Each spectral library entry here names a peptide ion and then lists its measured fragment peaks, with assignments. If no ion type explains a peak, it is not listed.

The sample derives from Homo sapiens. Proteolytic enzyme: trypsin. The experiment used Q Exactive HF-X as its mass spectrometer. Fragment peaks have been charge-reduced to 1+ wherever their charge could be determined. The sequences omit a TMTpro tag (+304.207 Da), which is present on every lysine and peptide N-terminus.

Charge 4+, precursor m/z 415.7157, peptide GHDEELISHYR
110.072, 999 [imm(H)]
872.408, 720 [b5]
562.274, 580 [y4]
743.365, 574 [b4]
614.322, 491 [b3]
175.119, 351 [y1]
499.295, 325 [b2]
362.236, 320 [b1]
338.182, 315 [y2]
475.242, 195 [y3]
715.370, 166 [a4]
225.098, 164 [internal SH]
238.124, 124 [y3^2]
844.413, 123 [a5]
675.357, 122 [y5]
305.214, 101 [cleaved tag]
245.077, 101 [internal DE]
136.076, 94 [imm(Y)]
374.120, 89 [internal DEE]
217.082, 84 [internal DE-CO]
321.156, 73 [y2-NH3]
854.397, 72 [b5-H2O]
985.491, 70 [b6]
788.442, 66 [y6]
158.093, 65 [y1-NH3]
544.263, 63 [y4-H2O]
545.245, 56 [y4-NH3]
301.130, 52 [internal HY]
388.162, 49 [internal SHY]
112.087, 45 [imm(R-NH3)]
Posterior probability: 0.99

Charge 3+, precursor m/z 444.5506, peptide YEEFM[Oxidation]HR
120.081, 999 [imm(F)]
468.278, 808 [b1]
175.119, 627 [y1]
136.076, 546 [imm(Y)]
395.215, 511 [y3-CH4SO]
597.322, 494 [b2]
542.284, 461 [y4-CH4SO]
110.072, 458 [imm(H)]
305.214, 411 [cleaved tag]
312.178, 404 [y2]
440.283, 354 [a1]
726.364, 291 [b3]
671.327, 216 [y5-CH4SO]
459.214, 169 [y3]
800.369, 135 [y6-CH4SO]
569.326, 119 [a2]
156.593, 110 [y2^2]
295.152, 93 [y2-NH3]
698.369, 93 [a3]
158.093, 91 [y1-NH3]
606.283, 89 [y4]
112.087, 68 [imm(R-NH3)]
294.167, 48 [y2-H2O]
873.434, 47 [b4]
735.324, 45 [y5]
Posterior probability: 0.99

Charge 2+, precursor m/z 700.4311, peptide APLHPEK
677.416, 999 [y3]
376.252, 604 [b1]
723.448, 326 [b4]
110.072, 282 [imm(H)]
586.389, 268 [b3]
451.320, 249 [y1]
1024.612, 220 [y6]
695.454, 199 [a4]
348.257, 188 [a1]
305.214, 165 [cleaved tag]
558.394, 116 [a3]
814.475, 102 [y4]
348.203, 92 [internal PLH]
580.364, 84 [y2]
796.465, 59 [y4-H2O]
473.305, 48 [b2]
407.741, 42 [y4^2]
Posterior probability: 0.99